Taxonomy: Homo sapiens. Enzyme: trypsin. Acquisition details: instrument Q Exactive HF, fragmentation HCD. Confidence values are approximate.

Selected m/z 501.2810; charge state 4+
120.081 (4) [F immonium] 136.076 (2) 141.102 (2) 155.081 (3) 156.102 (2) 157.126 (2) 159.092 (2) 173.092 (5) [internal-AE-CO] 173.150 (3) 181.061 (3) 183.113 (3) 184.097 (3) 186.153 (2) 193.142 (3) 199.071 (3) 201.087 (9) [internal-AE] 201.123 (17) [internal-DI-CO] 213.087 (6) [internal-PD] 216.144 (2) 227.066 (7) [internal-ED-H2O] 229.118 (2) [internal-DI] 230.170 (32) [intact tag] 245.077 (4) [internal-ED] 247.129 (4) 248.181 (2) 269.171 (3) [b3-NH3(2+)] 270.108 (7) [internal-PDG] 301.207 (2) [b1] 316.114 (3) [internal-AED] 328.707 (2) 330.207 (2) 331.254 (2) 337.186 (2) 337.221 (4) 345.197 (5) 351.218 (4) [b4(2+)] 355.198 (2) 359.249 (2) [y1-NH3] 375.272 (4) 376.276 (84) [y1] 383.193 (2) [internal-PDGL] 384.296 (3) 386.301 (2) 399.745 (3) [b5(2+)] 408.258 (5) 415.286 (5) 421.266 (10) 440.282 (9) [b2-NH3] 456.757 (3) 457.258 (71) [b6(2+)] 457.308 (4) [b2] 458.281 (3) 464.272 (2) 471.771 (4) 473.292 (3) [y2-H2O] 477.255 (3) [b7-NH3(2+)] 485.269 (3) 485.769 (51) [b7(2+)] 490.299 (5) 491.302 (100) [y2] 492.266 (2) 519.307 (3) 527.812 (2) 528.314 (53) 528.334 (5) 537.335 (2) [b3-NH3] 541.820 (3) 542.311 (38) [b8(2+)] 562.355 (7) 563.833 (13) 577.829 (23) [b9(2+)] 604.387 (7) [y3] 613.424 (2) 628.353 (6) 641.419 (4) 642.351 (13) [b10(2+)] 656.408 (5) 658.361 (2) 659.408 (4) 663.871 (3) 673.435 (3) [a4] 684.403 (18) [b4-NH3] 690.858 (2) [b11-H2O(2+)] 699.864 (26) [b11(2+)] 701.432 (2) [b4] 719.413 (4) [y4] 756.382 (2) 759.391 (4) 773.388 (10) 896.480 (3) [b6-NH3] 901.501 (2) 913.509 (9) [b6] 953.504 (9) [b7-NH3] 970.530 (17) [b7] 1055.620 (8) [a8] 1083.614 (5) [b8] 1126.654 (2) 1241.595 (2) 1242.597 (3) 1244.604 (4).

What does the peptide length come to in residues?
Length: 14 residues.

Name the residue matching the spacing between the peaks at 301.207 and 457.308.
A gap of 156.101 fits arginine (R), residue mass 156.101.

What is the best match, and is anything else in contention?
1. [TMT6plex]-ARPFPDGLAEDIDK[TMT6plex] (very strong, 99%)

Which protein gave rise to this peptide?
Elongation factor 2 (EEF2, P13639), residues 606 to 619.